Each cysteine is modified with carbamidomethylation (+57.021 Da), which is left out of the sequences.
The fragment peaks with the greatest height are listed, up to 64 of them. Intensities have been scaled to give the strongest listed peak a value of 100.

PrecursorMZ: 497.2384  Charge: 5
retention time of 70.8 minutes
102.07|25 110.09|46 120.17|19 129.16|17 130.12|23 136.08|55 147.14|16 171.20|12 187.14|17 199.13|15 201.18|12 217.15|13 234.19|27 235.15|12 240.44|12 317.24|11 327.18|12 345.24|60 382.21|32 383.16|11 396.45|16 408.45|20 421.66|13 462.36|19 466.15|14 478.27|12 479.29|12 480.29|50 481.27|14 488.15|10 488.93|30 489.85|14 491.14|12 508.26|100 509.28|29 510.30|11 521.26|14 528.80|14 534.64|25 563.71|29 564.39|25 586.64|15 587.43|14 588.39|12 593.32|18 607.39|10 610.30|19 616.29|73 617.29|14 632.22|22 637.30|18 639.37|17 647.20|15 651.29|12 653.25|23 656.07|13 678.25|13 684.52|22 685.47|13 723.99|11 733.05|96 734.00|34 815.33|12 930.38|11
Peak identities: 147.14: y1 +K, 234.19: y2 +S, 815.33: y7, 408.45: y7(2+), 930.38: y8 +D, 607.39: y11(2+) +SPV, 656.07: y12(2+) +P, 684.52: y13(2+) +G, 733.05: y14(2+) +P, 488.93: y14(3+), 616.29: y17(3+) +PFH, 345.24: b3 +RTS, 508.26: b4 +Y, 637.30: b5 +E, 217.15: y2-NH3, 327.18: b3-H2O, 317.24: a3, 480.29: a4, 129.16: a1 or y1-H2O, 110.09: Imm-H, 120.17: Imm-F, 136.08: Imm-Y, 509.28: b4+i
Candidate peptides:
1. RTSYEPFHPGPSPVDHDSLESK (confidence 99%)
Modifications: none
Molecular formula: C109H160N30O37
Error: -0.2 ppm
Explained intensity: 53%
Measured neutral mass: 2481.156 Da

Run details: Protein cleavage by trypsin. The method of fragmentation was HCD. Fragment m/z values are accurate only to about 0.5.